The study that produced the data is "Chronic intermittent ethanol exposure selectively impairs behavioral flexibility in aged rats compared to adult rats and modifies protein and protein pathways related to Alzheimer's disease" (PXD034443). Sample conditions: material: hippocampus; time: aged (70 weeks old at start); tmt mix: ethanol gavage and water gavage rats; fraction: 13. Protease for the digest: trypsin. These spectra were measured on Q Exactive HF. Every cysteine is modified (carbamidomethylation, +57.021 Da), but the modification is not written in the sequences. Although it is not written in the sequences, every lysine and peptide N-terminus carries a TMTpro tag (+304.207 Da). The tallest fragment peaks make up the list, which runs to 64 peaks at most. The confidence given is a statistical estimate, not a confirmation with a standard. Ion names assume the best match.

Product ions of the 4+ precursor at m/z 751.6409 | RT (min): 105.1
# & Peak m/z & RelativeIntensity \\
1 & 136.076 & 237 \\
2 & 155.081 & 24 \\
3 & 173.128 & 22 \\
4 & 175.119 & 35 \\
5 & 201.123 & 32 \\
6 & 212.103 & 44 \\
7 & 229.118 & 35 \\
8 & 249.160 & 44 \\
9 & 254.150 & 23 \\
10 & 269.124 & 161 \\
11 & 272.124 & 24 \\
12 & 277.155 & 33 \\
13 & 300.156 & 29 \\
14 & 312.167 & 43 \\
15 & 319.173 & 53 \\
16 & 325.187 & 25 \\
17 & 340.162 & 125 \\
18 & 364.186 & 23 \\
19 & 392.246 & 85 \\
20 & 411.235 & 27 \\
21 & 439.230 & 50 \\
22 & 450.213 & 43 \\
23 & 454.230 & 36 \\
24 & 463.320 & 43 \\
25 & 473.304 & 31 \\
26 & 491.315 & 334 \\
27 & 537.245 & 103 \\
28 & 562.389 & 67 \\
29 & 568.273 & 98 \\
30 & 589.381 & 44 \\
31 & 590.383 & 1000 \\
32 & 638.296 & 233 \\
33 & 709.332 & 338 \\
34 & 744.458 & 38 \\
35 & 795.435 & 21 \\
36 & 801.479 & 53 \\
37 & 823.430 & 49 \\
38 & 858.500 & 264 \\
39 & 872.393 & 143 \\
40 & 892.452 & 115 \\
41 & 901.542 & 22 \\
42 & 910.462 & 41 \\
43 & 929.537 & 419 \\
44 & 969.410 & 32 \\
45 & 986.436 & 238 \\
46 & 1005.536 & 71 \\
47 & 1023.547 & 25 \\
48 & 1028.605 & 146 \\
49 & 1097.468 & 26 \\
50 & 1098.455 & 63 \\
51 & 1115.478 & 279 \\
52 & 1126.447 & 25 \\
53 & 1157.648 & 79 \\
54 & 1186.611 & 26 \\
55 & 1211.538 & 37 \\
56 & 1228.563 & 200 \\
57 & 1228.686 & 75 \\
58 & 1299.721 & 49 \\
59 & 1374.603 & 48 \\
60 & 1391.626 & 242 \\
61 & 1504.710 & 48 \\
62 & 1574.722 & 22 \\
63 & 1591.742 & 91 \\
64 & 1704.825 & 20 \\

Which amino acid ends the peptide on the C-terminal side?
R = arginine.

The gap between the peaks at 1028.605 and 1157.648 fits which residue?
The interval measures 129.043 and matches glutamate (E), residue mass 129.043.

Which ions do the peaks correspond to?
{"175.119": "y1 +R", "319.173": "y3 +GS", "450.213": "y4 +M", "537.245": "y5 +S", "269.124": "y5(2+)", "638.296": "y6 +T", "709.332": "y7 +A", "872.393": "y8 +Y", "986.436": "y9 +N", "1115.478": "y10 +E", "1228.563": "y11 +L", "1391.626": "y12 +Y", "1504.710": "y13 +I", "1591.742": "y14 +S", "1704.825": "y15 +L", "392.246": "b1 +S", "491.315": "b2 +V", "590.383": "b3 +V", "744.458": "b5 +PG", "801.479": "b6 +G", "858.500": "b7 +G", "929.537": "b8 +A", "1028.605": "b9 +V", "1157.648": "b10 +E", "1228.686": "b11 +A", "1299.721": "b12 +A", "969.410": "y9-NH3", "1097.468": "y10-H2O", "1098.455": "y10-NH3", "1211.538": "y11-NH3", "1374.603": "y12-NH3", "1574.722": "y14-NH3", "473.304": "b2-H2O", "463.320": "a2", "562.389": "a3", "901.542": "a8", "155.081": "int PG", "173.128": "int LS-CO", "201.123": "int LS", "212.103": "int PGG", "229.118": "int VE", "249.160": "int IY-CO", "254.150": "int VPG", "272.124": "int EAA", "277.155": "int IY", "300.156": "int AVE", "340.162": "int PGGGA", "364.186": "int SIY", "439.230": "int PGGGAV", "136.076": "Y immonium"}

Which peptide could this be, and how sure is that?
SVVPGGGAVEAALSIYLENYATSMGSR
Probability: 99%
Not ruled out: none found

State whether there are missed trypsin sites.
No.

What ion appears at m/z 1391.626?
The peak at m/z 1391.626 is y12: the last 12 residues (YLENYATSMGSR), charge 1+.